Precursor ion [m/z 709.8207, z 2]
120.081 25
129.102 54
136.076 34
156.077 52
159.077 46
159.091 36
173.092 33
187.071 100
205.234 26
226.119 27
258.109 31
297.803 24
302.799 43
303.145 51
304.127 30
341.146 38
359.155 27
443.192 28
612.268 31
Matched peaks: y1 +H = 156.077; y2 +F = 303.145; b2 +DA = 187.071; b3 +A = 258.109; b4 +T = 359.155; b4-H2O = 341.146; a2 = 159.077; int AT = 173.092; imm F = 120.081; imm W = 159.091
Interpretation: DAATAAGGDWSIFH [highly likely]
Mods: none
Chemical formula: C63H87N17O21
Error: +0.4 ppm
Share of listed intensity explained: 60%
Bonds covered: 5 of 13
Precursor neutral mass: 1417.627 Da
Cleavage: one end was not made by the enzyme
Residues whose order the peaks leave open: D1-A2, A5-I12

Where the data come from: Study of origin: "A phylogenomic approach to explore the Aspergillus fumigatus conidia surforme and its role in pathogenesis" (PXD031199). Sample details: material: conidial surface peptides (trypsin shaving); medium: potato dextrose agar. Peptides were generated by digestion with trypsin. The spectra were recorded on Q Exactive HF.